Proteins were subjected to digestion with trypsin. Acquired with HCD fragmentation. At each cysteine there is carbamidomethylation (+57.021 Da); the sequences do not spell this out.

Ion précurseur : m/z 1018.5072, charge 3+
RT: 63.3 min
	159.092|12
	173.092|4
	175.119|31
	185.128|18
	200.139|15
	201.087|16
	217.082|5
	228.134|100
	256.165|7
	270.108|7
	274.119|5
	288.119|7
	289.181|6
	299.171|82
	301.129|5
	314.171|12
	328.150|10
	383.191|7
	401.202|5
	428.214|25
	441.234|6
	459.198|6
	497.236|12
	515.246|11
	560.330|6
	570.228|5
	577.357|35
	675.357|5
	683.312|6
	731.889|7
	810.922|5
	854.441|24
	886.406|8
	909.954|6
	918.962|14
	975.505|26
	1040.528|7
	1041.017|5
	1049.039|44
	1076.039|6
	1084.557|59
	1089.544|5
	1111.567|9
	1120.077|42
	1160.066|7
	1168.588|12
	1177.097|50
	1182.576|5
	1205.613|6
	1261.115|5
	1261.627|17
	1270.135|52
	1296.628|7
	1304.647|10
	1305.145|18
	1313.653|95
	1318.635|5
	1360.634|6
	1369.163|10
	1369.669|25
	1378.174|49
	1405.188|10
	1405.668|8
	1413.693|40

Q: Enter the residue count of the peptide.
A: 27 residues.

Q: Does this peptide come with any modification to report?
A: Yes; carbamylation on the N-terminus.

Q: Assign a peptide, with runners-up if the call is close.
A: (carb)-ALAESWNAAFLESSAKENQTAVDVFRR
Match confidence: 0.99
Not ruled out: nothing close

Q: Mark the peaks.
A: 175.119 [y1], 577.357 [y4], 289.181 [y4^2], 731.889 [y12^2], 810.922 [y14^2], 854.441 [y15^2], 918.962 [y16^2], 975.505 [y17^2], 1049.039 [y18^2], 1084.557 [y19^2], 1120.077 [y20^2], 1177.097 [y21^2], 1270.135 [y22^2], 1313.653 [y23^2], 1378.174 [y24^2], 1413.693 [y25^2], 228.134 [b2], 299.171 [b3], 428.214 [b4], 515.246 [b5], 886.406 [b8], 560.330 [y4-NH3], 675.357 [y5-NH3], 909.954 [y16-H2O^2], 1040.528 [y18-NH3^2], 1076.039 [y19-NH3^2], 1111.567 [y20-NH3^2], 1168.588 [y21-NH3^2], 1261.627 [y22-NH3^2], 1304.647 [y23-H2O^2], 1305.145 [y23-NH3^2], 1369.163 [y24-H2O^2], 1369.669 [y24-NH3^2], 1405.188 [y25-NH3^2], 497.236 [b5-H2O], 683.312 [b6-H2O], 200.139 [a2], 173.092 [internal-TA], 185.128 [internal-LA], 201.087 [internal-AE], 217.082 [internal-ES], 270.108 [internal-AES-H2O], 274.119 [internal-SW], 288.119 [internal-AES], 301.129 [internal-WN], 314.171 [internal-LAE], 401.202 [internal-LAES], 459.198 [internal-SWNA], 159.092 [immonium W]

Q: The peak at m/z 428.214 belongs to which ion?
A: m/z 428.214 is labelled b4, which refers to the first 4 residues (ALAE), charge 1+.

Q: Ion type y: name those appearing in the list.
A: y1, y4, y12, y14, y15, y16, y17, y18, y19, y20, y21, y22, y23, y24 and y25.

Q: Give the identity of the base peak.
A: The ion b2 accounts for m/z 228.134: the first 2 residues (AL), charge 1+.

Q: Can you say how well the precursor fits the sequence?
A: Calculated m/z 1018.5074 implies an error of -0.2 ppm.